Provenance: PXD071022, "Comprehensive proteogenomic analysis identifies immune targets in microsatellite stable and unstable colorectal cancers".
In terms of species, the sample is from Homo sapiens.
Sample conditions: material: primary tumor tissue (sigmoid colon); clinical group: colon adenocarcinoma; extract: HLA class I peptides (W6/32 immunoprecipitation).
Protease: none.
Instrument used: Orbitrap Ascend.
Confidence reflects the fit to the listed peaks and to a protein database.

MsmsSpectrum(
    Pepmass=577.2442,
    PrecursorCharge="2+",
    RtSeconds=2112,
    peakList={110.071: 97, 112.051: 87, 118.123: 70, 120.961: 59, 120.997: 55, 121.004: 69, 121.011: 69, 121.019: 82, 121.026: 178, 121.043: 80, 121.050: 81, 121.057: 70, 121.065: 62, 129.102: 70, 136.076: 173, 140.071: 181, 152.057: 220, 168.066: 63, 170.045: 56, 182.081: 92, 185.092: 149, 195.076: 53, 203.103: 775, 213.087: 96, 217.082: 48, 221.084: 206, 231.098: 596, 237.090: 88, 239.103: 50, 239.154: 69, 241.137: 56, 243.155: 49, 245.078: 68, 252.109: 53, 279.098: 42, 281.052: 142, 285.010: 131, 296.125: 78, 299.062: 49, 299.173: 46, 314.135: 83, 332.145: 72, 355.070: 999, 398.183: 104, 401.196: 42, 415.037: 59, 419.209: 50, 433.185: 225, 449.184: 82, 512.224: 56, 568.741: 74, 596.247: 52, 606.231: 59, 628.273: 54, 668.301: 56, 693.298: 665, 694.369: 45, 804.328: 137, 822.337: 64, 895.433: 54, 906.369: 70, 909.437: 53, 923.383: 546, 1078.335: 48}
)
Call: TETEPYHNY
Assignment confidence: 0.99
PTMs: none
Molecular formula: C51H68N12O19
Precursor error: +1.3 ppm
Intensity explained: 48%
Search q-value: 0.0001
From protein: Zinc finger CCCH domain-containing protein 18 (ZC3H18, Q86VM9)
Position in protein: 393-401
Residues the ladder does not order: T1-E2
Peak labels: 182.081: y1, 296.125: y2, 433.185: y3, 596.247: y4, 693.298: y5, 822.337: y6, 923.383: y7, 231.098: b2, 332.145: b3, 279.098: y2-17, 804.328: y6-18, 906.369: y7-17, 213.087: b2-18, 314.135: b3-18, 203.103: a2, 252.109: internal-HN, 398.183: internal-PYH, 512.224: internal-PYHN, 110.071: immonium H, 136.076: immonium Y